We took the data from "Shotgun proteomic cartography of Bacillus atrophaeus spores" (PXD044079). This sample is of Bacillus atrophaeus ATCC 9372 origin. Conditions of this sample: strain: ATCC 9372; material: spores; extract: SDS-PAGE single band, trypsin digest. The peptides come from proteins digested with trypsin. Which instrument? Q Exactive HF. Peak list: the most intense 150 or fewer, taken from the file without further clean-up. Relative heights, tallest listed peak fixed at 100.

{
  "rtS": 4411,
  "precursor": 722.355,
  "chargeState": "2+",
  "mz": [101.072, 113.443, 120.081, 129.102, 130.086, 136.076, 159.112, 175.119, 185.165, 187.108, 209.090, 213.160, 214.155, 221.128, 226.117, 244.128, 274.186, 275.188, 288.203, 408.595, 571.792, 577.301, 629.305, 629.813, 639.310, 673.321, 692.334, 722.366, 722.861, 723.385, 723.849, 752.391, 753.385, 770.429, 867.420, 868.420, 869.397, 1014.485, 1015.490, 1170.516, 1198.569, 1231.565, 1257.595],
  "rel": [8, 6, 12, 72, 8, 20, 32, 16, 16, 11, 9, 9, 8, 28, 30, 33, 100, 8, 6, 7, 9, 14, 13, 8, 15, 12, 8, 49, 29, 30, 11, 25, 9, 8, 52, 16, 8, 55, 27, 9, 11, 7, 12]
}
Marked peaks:
175.12: y1
274.19: y2
639.31: y5
752.39: y6
867.42: y7
1014.49: y8
571.79: y9²⁺
1257.60: y10
629.31: y10²⁺
187.11: b2
577.30: b5
692.33: b6
1170.52: b10
159.11: a2
244.13: DK internal
120.08: immonium F
136.08: immonium Y
275.19: y2 M+1
629.81: y10²⁺ M+1
868.42: y7 M+1
1015.49: y8 M+1
Shortlist:
  SVDKFDLSYDVR 90%
Chemical formula: C64H98N16O22; Bond coverage: 8 of 11; Taxon: Bacillus atrophaeus; Measured neutral mass: 1442.695 Da; Order not shown by the fragments: S1-V2, S8-D10